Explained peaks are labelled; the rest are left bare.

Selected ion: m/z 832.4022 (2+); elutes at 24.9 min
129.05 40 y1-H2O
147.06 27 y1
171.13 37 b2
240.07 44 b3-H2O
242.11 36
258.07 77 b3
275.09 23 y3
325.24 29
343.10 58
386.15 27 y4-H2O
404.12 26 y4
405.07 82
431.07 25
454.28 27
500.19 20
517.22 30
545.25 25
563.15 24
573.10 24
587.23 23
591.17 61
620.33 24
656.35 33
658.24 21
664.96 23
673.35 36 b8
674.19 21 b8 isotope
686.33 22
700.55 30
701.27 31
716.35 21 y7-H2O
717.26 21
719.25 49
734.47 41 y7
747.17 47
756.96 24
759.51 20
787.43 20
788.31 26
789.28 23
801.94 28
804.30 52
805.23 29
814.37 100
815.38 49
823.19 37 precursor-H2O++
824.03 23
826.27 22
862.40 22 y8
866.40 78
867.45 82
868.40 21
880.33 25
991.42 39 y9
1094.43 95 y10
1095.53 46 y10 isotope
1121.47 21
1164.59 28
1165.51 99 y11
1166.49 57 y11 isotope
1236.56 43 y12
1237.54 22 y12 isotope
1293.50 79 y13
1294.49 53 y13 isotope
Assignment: LGSLGAACEQTQTEGAK, probability 99%
PTMs: none
Calculated monoisotopic mass: 1662.7883 Da
Precursor mass error: +0.9 ppm
Share of listed intensity explained: 41%
Backbone bonds with an ion: 12 of 16
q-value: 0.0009
Neutral mass: 1662.790 Da
Order not fixed by the main ion series: L1-G2, T11-T13, G15-A16

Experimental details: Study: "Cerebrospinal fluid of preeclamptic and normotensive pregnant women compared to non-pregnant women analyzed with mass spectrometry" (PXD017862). Species: Homo sapiens. Experimental condition: material: cerebrospinal fluid; clinical group: non-pregnant. The digestion used trypsin. Fragmentation was carried out by HCD, with Orbitrap Fusion Lumos as the instrument. Fragment tolerance: 0.5 m/z.